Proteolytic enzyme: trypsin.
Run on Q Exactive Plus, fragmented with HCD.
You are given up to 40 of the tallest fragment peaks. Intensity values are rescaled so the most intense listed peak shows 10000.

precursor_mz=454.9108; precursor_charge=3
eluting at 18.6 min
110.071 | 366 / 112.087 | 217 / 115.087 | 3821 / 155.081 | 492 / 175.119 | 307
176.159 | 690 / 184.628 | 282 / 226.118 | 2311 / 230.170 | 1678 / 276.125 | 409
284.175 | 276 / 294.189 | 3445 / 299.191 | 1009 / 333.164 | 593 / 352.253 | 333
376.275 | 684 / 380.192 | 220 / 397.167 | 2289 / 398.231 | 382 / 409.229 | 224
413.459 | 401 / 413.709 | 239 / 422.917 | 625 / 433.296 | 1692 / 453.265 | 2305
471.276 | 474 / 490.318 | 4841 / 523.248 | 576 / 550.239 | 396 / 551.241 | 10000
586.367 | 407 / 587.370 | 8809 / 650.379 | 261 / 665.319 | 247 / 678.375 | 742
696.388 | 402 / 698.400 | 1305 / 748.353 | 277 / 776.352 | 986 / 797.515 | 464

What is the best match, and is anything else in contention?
{"[TMT6plex]-S[Phospho]PGPQPGGK[TMT6plex]": "secure"}

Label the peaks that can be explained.
551.241: b3 | 587.370: y4 | 490.318: y3 | 294.189: y4++ | 226.118: internal PQ | 453.265: b3-H3PO4 | 397.167: b1 | 433.296: y2 | 230.170: cleaved tag | 698.400: y5-NH3 | 776.352: b5 | 678.375: b5-H3PO4 | 376.275: y1 | 523.248: a3 | 155.081: internal PG | 398.231: y6-NH3++ | 748.353: a5 | 380.192: internal PGPQ